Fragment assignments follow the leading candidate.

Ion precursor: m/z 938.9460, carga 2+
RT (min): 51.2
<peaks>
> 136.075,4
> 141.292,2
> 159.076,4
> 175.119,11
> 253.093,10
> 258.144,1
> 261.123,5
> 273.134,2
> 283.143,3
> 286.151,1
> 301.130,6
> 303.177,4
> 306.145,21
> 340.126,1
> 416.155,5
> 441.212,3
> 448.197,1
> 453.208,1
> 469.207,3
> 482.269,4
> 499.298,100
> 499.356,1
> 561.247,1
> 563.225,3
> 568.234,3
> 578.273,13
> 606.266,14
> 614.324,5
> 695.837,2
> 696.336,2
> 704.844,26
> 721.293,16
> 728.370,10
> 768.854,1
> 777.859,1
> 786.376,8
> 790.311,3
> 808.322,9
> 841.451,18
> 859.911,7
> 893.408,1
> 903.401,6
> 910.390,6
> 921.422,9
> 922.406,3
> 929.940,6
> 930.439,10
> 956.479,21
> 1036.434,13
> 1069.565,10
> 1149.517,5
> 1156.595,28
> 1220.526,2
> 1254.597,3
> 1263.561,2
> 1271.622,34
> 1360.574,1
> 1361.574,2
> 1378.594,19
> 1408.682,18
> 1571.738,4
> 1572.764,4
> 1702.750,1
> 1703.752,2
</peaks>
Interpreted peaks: 175.119 = y1, 303.177 = y2, 499.298 = y4, 614.324 = y5, 728.370 = y6, 841.451 = y7, 956.479 = y8, 1069.565 = y9, 1156.595 = y10, 1271.622 = y11, 1408.682 = y12, 704.844 = y12 2+, 1571.738 = y13, 786.376 = y13 2+, 859.911 = y14 2+, 159.076 = b2, 306.145 = b3, 469.207 = b4, 606.266 = b5, 721.293 = b6, 808.322 = b7, 1036.434 = b9, 1149.517 = b10, 1263.561 = b11, 1378.594 = b12, 286.151 = y2-NH3, 482.269 = y4-NH3, 1254.597 = y11-NH3, 695.837 = y12-H2O 2+, 696.336 = y12-NH3 2+, 777.859 = y13-NH3 2+, 790.311 = b7-H2O, 903.401 = b8-H2O, 1360.574 = b12-H2O, 1361.574 = b12-NH3, 441.212 = a4, 578.273 = a5, 929.940 = precursor-H2O 2+, 930.439 = precursor-NH3 2+, 253.093 = internal HD, 273.134 = internal YH-CO, 301.130 = internal YH, 340.126 = internal HDS, 416.155 = internal YHD, 448.197 = internal FYH, 453.208 = internal HDSI, 563.225 = internal FYHD, 136.075 = imm Y
Suggested sequence: SAFYHDSIDINDPVQR
How sure: 0.99
Runners-up: none
Mods: none
Theoretical neutral mass: 1875.8751 Da
Mass error: +1.2 ppm
Bonds covered: 13 of 15
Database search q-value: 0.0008
Protein: Citrate synthase (Pden_3716, A1B8D9)
Protein positions: 144-159
Species: Paracoccus denitrificans
Neutral mass: 1875.877 Da

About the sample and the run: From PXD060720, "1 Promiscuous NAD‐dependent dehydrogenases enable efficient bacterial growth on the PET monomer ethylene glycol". The sample derives from Paracoccus denitrificans SD1. The enzyme used for digestion was trypsin. Fragmentation was carried out by HCD, with Orbitrap Exploris 480 as the instrument.